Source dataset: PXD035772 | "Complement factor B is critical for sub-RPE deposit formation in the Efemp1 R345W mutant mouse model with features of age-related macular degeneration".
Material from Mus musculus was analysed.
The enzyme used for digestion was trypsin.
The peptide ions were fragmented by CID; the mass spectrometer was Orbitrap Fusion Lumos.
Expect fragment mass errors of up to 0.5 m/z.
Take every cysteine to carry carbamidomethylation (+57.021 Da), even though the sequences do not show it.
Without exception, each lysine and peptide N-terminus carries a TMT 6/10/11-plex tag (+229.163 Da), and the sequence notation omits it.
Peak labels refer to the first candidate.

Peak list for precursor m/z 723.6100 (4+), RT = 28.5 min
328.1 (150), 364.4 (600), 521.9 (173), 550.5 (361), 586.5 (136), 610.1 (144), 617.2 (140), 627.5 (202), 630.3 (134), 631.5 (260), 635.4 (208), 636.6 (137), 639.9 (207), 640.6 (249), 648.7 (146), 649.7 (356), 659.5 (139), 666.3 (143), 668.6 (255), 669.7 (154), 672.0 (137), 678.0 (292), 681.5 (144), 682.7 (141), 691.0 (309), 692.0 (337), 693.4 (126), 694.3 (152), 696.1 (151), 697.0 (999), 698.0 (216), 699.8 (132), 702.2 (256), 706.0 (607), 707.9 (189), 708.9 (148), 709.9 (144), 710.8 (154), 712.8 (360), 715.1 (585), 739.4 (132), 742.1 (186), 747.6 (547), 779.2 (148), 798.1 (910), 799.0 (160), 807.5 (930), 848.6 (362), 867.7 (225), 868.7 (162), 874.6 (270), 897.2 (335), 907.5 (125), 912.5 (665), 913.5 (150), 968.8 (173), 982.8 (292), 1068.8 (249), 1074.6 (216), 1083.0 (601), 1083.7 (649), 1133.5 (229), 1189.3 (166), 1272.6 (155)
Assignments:
364.4: b4 2+
521.9: b8 2+
550.5: b9 2+
627.5: y5
639.9: y12 2+
668.6: y13 2+
697.0: y14 2+
699.8: b12 2+
747.6: y15 2+
779.2: b14 2+
798.1: y16 2+
807.5: b15 2+
848.6: y17 2+
897.2: y18 2+
968.8: b19 2+
982.8: y21 2+
1068.8: b21 2+
1083.0: y23 2+
1133.5: b22 2+
1189.3: y25 2+
Assignment: REPDSNGGGPTTTGGPPAGAEEAQRPR [99%]
Modified residues: only the fixed ones
Molecular formula: C115[13C]4H192N39[15N]O44
Error: -0.4 ppm
Bonds covered: 14 of 26
Source protein: Protein MTSS 1 (Mtss1, Q8R1S4)
Location: 437-463
Organism: Mus musculus